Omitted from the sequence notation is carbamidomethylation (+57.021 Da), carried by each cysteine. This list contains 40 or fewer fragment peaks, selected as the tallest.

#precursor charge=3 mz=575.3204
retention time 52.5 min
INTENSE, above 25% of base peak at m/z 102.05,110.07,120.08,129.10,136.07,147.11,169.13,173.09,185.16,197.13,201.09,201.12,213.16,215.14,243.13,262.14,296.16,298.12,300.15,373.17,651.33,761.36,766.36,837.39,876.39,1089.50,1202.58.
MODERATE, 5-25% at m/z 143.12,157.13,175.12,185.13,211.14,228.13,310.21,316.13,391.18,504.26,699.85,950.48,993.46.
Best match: VILPVLNVDGYQHTR 99%
Molecular formula: C78H126N22O22; Calculated mass: 1722.9417 Da; Share of listed intensity explained: 35%; Bond coverage: 8 of 14; Observed mass: 1722.939 Da; Peptide ends: one end was not made by the enzyme; Order not fixed by the main ion series: V1-I2, N7-V8, G10-T14
Ions assigned: 110.07: immonium H, 136.07: immonium Y, 175.12: y1, 185.16: a2, 213.16: b2, 262.14: y4-H2O++, 310.21: internal LPV, 651.33: y11++, 699.85: y12++, 761.36: y6, 876.39: y7, 1089.50: y9, 1202.58: y10

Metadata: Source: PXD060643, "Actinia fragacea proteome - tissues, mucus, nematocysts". Material from Actinia fragacea was analysed. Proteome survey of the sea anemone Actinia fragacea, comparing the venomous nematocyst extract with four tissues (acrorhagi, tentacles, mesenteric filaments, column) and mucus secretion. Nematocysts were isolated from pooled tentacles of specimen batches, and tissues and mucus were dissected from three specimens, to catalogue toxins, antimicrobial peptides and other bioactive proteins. Proteins were cut into peptides with trypsin. These are HCD spectra acquired on Q Exactive HF.